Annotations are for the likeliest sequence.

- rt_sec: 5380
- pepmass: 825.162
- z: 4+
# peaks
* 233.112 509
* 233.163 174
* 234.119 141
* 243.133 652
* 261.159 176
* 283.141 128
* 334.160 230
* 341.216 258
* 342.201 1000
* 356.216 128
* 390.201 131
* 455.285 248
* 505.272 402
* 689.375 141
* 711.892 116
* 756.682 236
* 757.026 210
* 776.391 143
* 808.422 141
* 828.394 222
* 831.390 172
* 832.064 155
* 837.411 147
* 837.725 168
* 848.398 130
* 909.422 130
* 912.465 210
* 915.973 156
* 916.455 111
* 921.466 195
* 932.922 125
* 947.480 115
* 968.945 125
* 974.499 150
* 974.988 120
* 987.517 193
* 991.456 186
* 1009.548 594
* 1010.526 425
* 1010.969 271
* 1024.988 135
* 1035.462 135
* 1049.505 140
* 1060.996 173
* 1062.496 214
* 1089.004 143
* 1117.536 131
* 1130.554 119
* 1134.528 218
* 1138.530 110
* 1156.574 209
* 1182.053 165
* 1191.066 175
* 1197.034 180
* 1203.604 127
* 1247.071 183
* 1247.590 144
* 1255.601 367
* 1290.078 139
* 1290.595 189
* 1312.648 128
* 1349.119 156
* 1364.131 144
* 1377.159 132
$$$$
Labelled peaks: 342.201 (b3), 233.112 (y2), 1255.601 (y23++), 455.285 (b4), 334.160 (y3), 1247.071 (y23-NH3++), 974.499 (y18++), 837.411 (y23+++), 689.375 (b6), 808.422 (b22+++), 390.201 (internal ELF), 356.216 (internal IEL), 1203.604 (b22-NH3++)
Proposed sequence: VIELFSVCTNEDPKDRPSAAHIVEALETDV (prob. 0.90)
Theoretical neutral mass: 3296.6235 Da | Bonds covered: 8 of 29 | Protein: Lymphokine-activated killer T-cell-originated protein kinase (PBK, Q96KB5) | Taxon: Homo sapiens | Neutral mass: 3296.619 Da

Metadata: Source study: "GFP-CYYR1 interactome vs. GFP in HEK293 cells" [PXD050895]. Sample species: Homo sapiens. The study asks which proteins interact with the previously uncharacterised protein CYYR1. HEK293 cells were transfected with GFP-CYYR1 or GFP alone, and lysates were purified on GFP-Trap resin and compared by label-free quantitative proteomics, with five biological replicates per condition. Peptides were generated by digestion with trypsin. Measured on Q Exactive HF-X (HCD).